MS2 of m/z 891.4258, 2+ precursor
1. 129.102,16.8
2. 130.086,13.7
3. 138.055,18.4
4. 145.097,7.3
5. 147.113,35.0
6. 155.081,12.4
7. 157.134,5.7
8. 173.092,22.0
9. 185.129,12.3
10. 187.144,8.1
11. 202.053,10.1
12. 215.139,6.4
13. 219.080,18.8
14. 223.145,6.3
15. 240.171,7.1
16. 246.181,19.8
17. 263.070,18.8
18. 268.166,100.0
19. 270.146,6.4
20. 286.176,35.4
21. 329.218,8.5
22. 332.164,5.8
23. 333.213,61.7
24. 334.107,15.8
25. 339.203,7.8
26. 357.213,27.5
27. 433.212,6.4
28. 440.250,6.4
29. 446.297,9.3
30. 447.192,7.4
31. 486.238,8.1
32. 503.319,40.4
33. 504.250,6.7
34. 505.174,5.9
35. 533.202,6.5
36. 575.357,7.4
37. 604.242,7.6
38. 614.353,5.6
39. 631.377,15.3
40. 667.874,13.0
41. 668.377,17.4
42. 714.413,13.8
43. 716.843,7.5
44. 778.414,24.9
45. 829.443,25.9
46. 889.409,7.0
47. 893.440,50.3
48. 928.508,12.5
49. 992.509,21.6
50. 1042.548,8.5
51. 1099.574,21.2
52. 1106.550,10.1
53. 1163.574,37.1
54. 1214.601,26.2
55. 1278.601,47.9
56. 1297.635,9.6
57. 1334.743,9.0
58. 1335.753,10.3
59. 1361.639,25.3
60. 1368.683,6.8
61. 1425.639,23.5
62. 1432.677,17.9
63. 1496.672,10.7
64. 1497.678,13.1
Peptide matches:
#1 ATLAM[Oxidation]DGNVDM[Oxidation]QGLSVK (99%)
Mods: oxidation on M5 and oxidation on M11 | Theoretical neutral mass: 1780.8335 Da | Explained intensity: 87% | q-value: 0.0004 | Source protein: Copper amine oxidase-like domain-containing protein (Cthe_1912, A3DGQ2) | Order taken from the database: A1-T2
Interpreted peaks:
| m/z | ion |
|---|---|
| 129.102 | y1-H2O |
| 130.086 | y1-NH3 |
| 145.097 | a2 |
| 147.113 | y1 |
| 155.081 | b2-H2O |
| 157.134 | internal LA-CO |
| 173.092 | b2 |
| 185.129 | internal LA |
| 187.144 | internal TL-CO |
| 215.139 | internal TL |
| 219.080 | internal AM[Oxidation] |
| 246.181 | y2 |
| 263.070 | internal M[Oxidation]D |
| 268.166 | b3-H2O |
| 286.176 | b3 |
| 329.218 | a4 |
| 332.164 | internal LAM[Oxidation] |
| 333.213 | y3 |
| 334.107 | internal AM[Oxidation]D |
| 339.203 | b4-H2O |
| 357.213 | b4 |
| 433.212 | internal TLAM[Oxidation] |
| 440.250 | b5-CH4SO |
| 446.297 | y4 |
| 447.192 | internal LAM[Oxidation]D |
| 486.238 | b5-H2O |
| 503.319 | y5 |
| 504.250 | b5 |
| 614.353 | y6-NH3 |
| 631.377 | y6 |
| 714.413 | y7-CH4SO |
| 778.414 | y7 |
| 829.443 | y8-CH4SO |
| 889.409 | b9 |
| 893.440 | y8 |
| 928.508 | y9-CH4SO |
| 992.509 | y9 |
| 1042.548 | y10-CH4SO |
| 1099.574 | y11-CH4SO |
| 1106.550 | y10 |
| 1163.574 | y11 |
| 1214.601 | y12-CH4SO |
| 1278.601 | y12 |
| 1361.639 | y13-CH4SO |
| 1425.639 | y13 |
| 1432.677 | y14-CH4SO |
| 1496.672 | y14 |
| 1497.678 | y14 iso1 |

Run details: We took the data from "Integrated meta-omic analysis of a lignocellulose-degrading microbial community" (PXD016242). The sample: organism: SEM1b microbial consortium (Ruminiclostridium thermocellum, Coprothermobacter proteolyticus, Methanothermobacter thermautotrophicus and others); material: cells from culture; medium: spruce cellulose medium; time: 38 h. Digest: trypsin. The instrument was Q Exactive, and the fragmentation method was HCD.